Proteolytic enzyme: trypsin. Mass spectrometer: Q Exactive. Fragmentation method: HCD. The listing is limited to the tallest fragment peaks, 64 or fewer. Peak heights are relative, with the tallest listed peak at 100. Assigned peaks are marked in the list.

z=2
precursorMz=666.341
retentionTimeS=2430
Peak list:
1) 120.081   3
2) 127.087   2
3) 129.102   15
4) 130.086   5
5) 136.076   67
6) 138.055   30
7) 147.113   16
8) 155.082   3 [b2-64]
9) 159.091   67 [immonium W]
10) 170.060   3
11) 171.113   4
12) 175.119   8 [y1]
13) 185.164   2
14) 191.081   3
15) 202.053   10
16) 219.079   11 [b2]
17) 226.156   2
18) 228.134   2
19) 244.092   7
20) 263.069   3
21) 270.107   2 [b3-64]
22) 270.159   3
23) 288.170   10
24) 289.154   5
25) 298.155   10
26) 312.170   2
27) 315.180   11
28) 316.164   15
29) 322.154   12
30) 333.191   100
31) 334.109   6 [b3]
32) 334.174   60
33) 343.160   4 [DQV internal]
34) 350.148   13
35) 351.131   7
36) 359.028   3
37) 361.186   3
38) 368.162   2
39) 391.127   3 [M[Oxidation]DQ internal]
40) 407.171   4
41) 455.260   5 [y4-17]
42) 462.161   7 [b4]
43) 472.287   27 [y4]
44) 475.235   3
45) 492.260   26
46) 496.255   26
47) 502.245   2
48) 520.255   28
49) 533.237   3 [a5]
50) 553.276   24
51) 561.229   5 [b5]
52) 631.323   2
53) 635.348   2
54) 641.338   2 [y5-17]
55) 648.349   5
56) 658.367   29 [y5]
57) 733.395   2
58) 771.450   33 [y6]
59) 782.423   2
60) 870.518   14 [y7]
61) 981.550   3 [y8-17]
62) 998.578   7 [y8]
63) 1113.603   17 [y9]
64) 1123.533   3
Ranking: {"AM[Oxidation]DQVIWPTVR": "99%"}
Mods: oxidation on M2
Formula: C59H94N16O17S
Neutral mass: 1330.667 Da